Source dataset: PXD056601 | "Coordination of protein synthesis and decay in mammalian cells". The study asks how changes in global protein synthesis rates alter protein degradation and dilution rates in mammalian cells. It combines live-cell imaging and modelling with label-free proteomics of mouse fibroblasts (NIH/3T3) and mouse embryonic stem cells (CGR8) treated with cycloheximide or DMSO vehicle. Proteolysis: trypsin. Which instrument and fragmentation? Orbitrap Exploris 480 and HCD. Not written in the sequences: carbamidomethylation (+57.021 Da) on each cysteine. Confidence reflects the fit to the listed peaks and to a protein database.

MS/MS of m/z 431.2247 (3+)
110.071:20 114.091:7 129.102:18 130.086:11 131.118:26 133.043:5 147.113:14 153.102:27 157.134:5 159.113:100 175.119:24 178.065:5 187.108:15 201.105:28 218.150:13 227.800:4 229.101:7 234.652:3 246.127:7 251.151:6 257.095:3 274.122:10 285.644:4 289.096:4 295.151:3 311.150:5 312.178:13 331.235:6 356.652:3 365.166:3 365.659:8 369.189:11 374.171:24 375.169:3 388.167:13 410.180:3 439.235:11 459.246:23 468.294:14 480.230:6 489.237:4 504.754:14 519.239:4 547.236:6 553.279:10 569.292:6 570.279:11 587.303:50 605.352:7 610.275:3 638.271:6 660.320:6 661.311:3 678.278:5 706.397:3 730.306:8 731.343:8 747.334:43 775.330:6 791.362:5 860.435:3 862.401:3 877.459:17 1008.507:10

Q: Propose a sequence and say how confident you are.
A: SVPMGNTHHLAK
Assignment confidence: almost certain, 99%

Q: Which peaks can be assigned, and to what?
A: a2+ = 159.113; int. HHLA = 459.246; immonium H = 110.071; y1-H2O+ = 129.102; y8+ = 877.459; b2+ = 187.108; y1+ = 147.113; y4+ = 468.294; y9++ = 504.754; y2+ = 218.150; y10+++ = 369.189; y1-NH3+ = 130.086; y8++ = 439.235; y9+ = 1008.507; y10++ = 553.279; y5+ = 605.352; int. PMGNTH = 638.271; y3+ = 331.235; y6+ = 706.397; y8-NH3+ = 860.435; int. GNTH = 410.180; y4++ = 234.652